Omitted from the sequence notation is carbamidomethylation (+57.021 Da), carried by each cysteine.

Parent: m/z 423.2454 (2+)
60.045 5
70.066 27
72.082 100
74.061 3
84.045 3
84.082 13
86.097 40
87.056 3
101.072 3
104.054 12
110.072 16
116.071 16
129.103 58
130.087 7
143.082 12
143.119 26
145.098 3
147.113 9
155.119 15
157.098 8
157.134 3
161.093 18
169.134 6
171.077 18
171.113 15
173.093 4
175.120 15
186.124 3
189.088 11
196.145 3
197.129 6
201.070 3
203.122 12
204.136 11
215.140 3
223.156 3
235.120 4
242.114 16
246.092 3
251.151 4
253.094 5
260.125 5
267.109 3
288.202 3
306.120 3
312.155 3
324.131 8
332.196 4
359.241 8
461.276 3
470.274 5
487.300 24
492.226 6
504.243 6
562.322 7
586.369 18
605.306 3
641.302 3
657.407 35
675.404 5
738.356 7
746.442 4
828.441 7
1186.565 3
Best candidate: STAVQALR
Probability correct: 99%
Alternative assignments: none in contention
Modifications: none
Monoisotopic mass: 844.4767 Da
Bond coverage: 6 of 7
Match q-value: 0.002
Protein match: Lysine--tRNA ligase (lysX1, A0ABY3YUJ0)
Neutral mass: 844.476 Da
Residues the ladder does not order: S1-T2
Marked peaks: 72.082 -> immonium V, 86.097 -> immonium L/I, 657.407 -> y6, 143.119 -> internal AV-28, 487.300 -> y4, 586.369 -> y5, 171.077 -> b2-18, 161.093 -> a2, 242.114 -> b3-18, 175.120 -> y1, 171.113 -> internal AV, 189.088 -> b2, 359.241 -> y3, 260.125 -> b3, 470.274 -> y4-17, 60.045 -> a1, 173.093 -> internal TA, 101.072 -> immonium Q, 84.045 -> immonium Q-17, 74.061 -> immonium T, 145.098 -> internal TA-28, 288.202 -> y2

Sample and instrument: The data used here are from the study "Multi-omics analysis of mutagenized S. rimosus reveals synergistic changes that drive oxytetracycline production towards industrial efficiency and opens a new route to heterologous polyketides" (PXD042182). Sample organism: Streptomyces rimosus subsp. rimosus. The sample: material: cells. Protein digestion was performed with trypsin. Mass spectrometer used: Q Exactive HF. Charge deconvolution was applied to those fragments whose charge was readable.